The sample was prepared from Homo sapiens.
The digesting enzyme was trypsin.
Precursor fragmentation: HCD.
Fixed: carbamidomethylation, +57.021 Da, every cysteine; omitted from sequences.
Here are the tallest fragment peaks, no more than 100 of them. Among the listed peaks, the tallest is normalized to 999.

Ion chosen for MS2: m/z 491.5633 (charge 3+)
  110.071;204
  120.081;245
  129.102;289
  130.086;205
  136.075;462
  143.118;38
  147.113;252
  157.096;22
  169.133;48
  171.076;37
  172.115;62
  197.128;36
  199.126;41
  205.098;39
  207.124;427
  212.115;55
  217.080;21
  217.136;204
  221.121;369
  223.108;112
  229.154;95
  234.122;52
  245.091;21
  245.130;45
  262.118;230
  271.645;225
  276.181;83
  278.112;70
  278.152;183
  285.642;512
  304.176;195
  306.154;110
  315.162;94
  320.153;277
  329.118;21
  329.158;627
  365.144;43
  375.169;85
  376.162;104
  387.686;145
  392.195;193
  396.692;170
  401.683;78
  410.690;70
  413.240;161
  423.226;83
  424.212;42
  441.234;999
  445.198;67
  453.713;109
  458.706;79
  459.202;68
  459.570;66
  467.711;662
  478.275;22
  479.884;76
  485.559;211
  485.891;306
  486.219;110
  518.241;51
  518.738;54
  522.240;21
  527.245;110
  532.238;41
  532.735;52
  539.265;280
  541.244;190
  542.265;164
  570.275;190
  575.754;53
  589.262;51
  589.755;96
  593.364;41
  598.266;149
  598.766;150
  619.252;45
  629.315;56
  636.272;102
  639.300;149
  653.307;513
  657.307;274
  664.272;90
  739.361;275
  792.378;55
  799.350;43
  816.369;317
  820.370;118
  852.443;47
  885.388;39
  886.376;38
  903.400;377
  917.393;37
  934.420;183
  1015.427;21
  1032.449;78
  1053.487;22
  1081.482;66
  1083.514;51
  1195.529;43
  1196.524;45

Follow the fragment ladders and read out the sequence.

The neutral mass calculated from the precursor m/z 491.5633 and charge 3+ is 1471.668 Da.

y ions, from the C-terminus, starting at water plus a proton (19.018):
y1 147.113: +128.095 = K
y2 278.152: +131.039 = M
y3 392.195: +114.043 = N
y4 539.265: +147.070 = F
y5 653.307: +114.042 = N
y6 816.369: +163.062 = Y
y7 903.400: +87.031 = S
y8 1032.449: +129.049 = E
Last y -> MH+ (whole peptide): 440.23 = a gap that this step does not resolve

b series (read from the N-terminus; start 1.007, a proton):
b2 304.176: +303.169 = a gap (could be F + R, in either order)
b3 441.234: +137.058 = H
b4 570.275: +129.041 = E
b5 657.307: +87.032 = S
b6 820.370: +163.063 = Y
b7 934.420: +114.050 = N
b8 1081.482: +147.062 = F
b9 1195.529: +114.047 = N
Step from the final b ion to the whole peptide (MH+ - H2O): 259.14 = a gap (could be K + M, in either order)

What the steps support is {303.169}HESYNFNMK; they leave the rest open.

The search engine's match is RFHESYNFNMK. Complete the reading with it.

- RF: calculated 303.170, observed 303.169
Whole peptide: calculated 1471.667 Da, measured 1471.668.

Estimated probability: 99%
What each peak is:
147.113  y1
278.152  y2
392.195  y3
539.265  y4
653.307  y5
816.369  y6
903.400  y7
1032.449  y8
304.176  b2
441.234  b3
221.121  b3^2+
570.275  b4
285.642  b4^2+
657.307  b5
329.158  b5^2+
820.370  b6
410.690  b6^2+
934.420  b7
467.711  b7^2+
1081.482  b8
541.244  b8^2+
1195.529  b9
598.266  b9^2+
129.102  y1-H2O
130.086  y1-NH3
375.169  y3-NH3
522.240  y4-NH3
799.350  y6-NH3
885.388  y7-H2O
886.376  y7-NH3
423.226  b3-H2O
424.212  b3-NH3
212.115  b3-H2O^2+
639.300  b5-H2O
320.153  b5-H2O^2+
401.683  b6-H2O^2+
917.393  b7-NH3
458.706  b7-H2O^2+
459.202  b7-NH3^2+
532.238  b8-H2O^2+
532.735  b8-NH3^2+
589.262  b9-H2O^2+
589.755  b9-NH3^2+
276.181  a2
413.240  a3
629.315  a5
792.378  a6
1053.487  a8
485.559  precursor-H2O^3+
485.891  precursor-NH3^3+
217.080  int(ES)
234.122  int(NF-CO)
262.118  int(NF)
278.112  int(YN)
365.144  int(SYN)
376.162  int(NFN)
110.071  immonium H
120.081  immonium F
136.075  immonium Y
598.766  b9^2+ 13C
1196.524  b9 13C